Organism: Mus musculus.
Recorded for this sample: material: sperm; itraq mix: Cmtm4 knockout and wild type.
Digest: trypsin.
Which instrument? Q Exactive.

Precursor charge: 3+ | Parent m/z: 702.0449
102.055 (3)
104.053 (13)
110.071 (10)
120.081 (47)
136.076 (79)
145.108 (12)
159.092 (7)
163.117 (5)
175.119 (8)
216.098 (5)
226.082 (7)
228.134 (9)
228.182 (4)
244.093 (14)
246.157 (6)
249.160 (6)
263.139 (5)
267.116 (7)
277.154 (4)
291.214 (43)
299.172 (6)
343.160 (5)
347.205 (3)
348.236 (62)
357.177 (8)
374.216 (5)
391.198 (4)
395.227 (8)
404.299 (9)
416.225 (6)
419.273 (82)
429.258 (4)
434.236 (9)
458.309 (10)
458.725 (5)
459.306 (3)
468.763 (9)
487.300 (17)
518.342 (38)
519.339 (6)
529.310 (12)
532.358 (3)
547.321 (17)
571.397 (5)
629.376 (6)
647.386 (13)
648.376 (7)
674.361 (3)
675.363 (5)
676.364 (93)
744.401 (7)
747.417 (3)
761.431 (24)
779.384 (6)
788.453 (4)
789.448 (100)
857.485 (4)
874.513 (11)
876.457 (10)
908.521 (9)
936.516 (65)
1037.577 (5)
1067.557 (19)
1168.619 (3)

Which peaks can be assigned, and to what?
291.214 y1
348.236 y2
419.273 y3
518.342 y4
647.386 y5
761.431 y6
874.513 y7
1037.577 y8
1168.619 y9
246.157 b1
347.205 b2
434.236 b3
547.321 b4
676.364 b5
789.448 b6
936.516 b7
1067.557 b8
629.376 y5-H2O
744.401 y6-NH3
857.485 y7-NH3
416.225 b3-H2O
529.310 b4-H2O
908.521 a7
216.098 int NE-CO
226.082 int NE-H2O
228.134 int LN
244.093 int NE
249.160 int YL-CO
277.154 int YL
343.160 int NEV
357.177 int LNE
391.198 int YLN
102.055 imm E
104.053 imm M
120.081 imm F
136.076 imm Y
145.108 tag ion

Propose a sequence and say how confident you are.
{"[iTRAQ4plex]-TTSLELFMYLNEVAGK[iTRAQ4plex]": 0.99}

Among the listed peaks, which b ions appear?
b1, b2, b3, b4, b5, b6, b7 and b8.

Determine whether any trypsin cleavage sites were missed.
It has none.